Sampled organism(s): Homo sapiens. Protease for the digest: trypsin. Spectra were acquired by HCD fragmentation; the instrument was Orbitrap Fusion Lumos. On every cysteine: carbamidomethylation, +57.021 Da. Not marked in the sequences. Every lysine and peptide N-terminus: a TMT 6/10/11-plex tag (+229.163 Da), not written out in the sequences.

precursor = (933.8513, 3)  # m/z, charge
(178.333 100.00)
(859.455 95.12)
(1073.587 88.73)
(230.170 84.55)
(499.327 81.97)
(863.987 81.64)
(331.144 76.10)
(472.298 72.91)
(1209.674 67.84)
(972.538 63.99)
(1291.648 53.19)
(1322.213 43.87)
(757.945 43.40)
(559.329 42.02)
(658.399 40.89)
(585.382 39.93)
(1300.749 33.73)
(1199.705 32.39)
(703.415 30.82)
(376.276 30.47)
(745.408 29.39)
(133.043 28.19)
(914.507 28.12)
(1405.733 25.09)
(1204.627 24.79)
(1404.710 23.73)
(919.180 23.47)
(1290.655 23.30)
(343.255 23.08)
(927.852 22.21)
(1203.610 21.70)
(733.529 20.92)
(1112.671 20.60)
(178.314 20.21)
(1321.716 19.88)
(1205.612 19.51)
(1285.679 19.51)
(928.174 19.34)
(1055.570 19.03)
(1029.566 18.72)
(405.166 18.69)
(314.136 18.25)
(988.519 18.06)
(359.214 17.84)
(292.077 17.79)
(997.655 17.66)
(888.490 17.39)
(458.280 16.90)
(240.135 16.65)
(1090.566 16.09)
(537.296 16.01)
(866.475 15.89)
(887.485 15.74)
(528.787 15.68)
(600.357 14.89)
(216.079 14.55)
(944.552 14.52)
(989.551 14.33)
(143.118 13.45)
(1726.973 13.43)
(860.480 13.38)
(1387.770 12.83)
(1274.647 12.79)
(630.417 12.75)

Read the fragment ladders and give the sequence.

Since the precursor at m/z 933.8513 has charge 3+, its neutral mass is 2798.532 Da.

y ladder from the C-terminus, baseline water + proton = 19.018:
y1 376.276: +357.258 = K(+229.16)
y2 733.529: +357.253 = K(+229.16)
y4 997.655: +264.126 = possibly T + Y (order not shown)
y5 1112.671: +115.016 = D
y6 1199.705: +87.034 = S
y7 1300.749: +101.044 = T
y ion 1726.973: +426.224 = residues left unassigned
Taking the last y ion from MH+ leaves 1072.57 = residues left unassigned

The b-ion series, read from the N-terminus, with a start of 1.007 (one proton):
b1 343.255: +342.248 = L/I with the terminal +229.16
b2 472.298: +129.043 = E
b3 585.382: +113.084 = L/I
b4 745.408: +160.026 = C(+57.02)
b5 859.455: +114.047 = N
b6 972.538: +113.083 = L/I
b7 1073.587: +101.049 = T

So far the sequence reads LELCNLT[426.224 Da]TSD[264.126 Da]KK, with masses in place of the unread parts. Mass does not tell L from I, so L stands for either.

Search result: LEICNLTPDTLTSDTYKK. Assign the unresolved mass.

426.224: PDTL, 426.211 by calculation
264.126: TY, 264.111 by calculation
Peptide mass: 2798.534 Da (calculated).

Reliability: near certain, 99%
Assigned peaks: 376.28 y1, 733.53 y2, 997.66 y4, 499.33 y4++, 1112.67 y5, 1199.71 y6, 600.36 y6++, 1300.75 y7, 757.95 y9++, 1726.97 y11, 863.99 y11++, 914.51 y12++, 343.26 b1, 472.30 b2, 585.38 b3, 745.41 b4, 859.46 b5, 972.54 b6, 1073.59 b7, 1055.57 b7-H2O, 927.85 prec-H2O+++, 928.17 prec-NH3+++, 314.14 int TPD, 133.04 Imm-C(cam), 230.17 cleaved tag